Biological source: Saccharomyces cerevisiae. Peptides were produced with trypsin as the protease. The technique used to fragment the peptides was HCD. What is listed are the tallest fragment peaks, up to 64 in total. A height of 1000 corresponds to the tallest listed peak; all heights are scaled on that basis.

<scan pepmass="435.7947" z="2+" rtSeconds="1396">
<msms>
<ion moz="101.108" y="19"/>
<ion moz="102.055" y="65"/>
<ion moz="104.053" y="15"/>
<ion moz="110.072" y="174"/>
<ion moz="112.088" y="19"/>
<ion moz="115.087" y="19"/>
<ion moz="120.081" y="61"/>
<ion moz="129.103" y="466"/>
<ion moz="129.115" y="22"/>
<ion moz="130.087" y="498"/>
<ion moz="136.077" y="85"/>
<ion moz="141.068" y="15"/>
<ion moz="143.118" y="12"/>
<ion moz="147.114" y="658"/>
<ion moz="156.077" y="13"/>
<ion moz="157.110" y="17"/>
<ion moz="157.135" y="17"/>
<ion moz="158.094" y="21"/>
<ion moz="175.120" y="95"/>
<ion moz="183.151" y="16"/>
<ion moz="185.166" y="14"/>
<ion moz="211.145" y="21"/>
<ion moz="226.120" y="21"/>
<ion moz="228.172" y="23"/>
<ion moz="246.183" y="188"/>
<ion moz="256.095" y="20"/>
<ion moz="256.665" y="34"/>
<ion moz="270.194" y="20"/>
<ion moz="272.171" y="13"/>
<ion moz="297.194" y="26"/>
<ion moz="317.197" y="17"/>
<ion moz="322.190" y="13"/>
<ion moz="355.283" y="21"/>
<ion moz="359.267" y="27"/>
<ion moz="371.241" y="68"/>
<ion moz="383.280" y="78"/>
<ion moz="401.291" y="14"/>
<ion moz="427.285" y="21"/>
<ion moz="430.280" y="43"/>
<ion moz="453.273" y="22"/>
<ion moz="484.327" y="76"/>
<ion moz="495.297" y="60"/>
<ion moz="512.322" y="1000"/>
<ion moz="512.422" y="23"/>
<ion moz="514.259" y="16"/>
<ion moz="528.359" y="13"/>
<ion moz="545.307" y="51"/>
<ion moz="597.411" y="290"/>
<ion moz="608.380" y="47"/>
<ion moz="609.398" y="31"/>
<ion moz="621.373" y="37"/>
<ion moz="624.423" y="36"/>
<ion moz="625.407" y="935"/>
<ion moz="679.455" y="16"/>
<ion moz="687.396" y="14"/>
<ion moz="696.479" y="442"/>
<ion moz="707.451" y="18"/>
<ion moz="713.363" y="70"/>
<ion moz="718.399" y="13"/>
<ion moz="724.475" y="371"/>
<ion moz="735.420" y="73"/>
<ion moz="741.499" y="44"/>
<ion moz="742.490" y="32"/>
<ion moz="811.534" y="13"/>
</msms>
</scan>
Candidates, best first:
* RLIEIVK | 0.98
Modifications: none; Molecular formula: C40H75N11O10; Precursor mass error: +5.7 ppm; Backbone bonds with an ion: 5 of 6
Fragment matches: y1 +K = 147.114; y2 +V = 246.183; y3 +I = 359.267; b2 +RL = 270.194; b3 +I = 383.280; b4 +E = 512.322; b4(2+) = 256.665; b5 +I = 625.407; b6 +V = 724.475; y1-H2O = 129.103; y1-NH3 = 130.087; y2-H2O = 228.172; b4-NH3 = 495.297; b5-NH3 = 608.380; b6-NH3 = 707.451; a1 = 129.115; a3 = 355.283; a4 = 484.327; a5 = 597.411; a6 = 696.479; precursor-NH3(2+) = 427.285; imm K = 101.108; imm E = 102.055; imm R-NH3 = 112.088